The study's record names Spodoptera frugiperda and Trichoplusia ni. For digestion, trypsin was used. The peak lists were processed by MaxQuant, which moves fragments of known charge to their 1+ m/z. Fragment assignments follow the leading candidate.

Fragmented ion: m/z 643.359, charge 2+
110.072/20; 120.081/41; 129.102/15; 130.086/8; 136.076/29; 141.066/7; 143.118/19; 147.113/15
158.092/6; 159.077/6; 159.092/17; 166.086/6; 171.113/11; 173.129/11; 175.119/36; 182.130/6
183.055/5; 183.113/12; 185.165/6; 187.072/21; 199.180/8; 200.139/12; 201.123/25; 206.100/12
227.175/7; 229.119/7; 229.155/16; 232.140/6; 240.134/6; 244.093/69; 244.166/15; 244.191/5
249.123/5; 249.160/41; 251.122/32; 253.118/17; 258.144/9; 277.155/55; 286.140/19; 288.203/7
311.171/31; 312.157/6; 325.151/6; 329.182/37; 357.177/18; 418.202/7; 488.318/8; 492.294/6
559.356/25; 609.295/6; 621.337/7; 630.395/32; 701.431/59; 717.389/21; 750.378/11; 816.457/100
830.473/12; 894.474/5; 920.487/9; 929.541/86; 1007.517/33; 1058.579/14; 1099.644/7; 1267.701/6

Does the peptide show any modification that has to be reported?
No reportable modification.

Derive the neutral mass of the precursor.
The calculation (m/z − 1.00728) × 2 returns 1284.703 Da.

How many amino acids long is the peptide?
The peptide is 13 residues long.

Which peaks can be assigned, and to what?
y1 +R (175.119), y2 +L (288.203), y4 +TV (488.318), y5 +A (559.356), y6 +A (630.395), y7 +A (701.431), y8 +D (816.457), y9 +L (929.541), y11 +GL (1099.644), b2 +AD (187.072), b3 +G (244.093), b4 +L (357.177), y1-NH3 (158.092), a2 (159.077), a4 (329.182), internal DGL (286.140)

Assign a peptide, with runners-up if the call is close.
ADGLLDAAATVLR
Conf.: confident

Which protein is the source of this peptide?
Mitoferrin isoform X1 (LOC118270814, A0A9R0D6W0, Spodoptera frugiperda), residues 236 to 248; it is shared, with other genes numbering 2.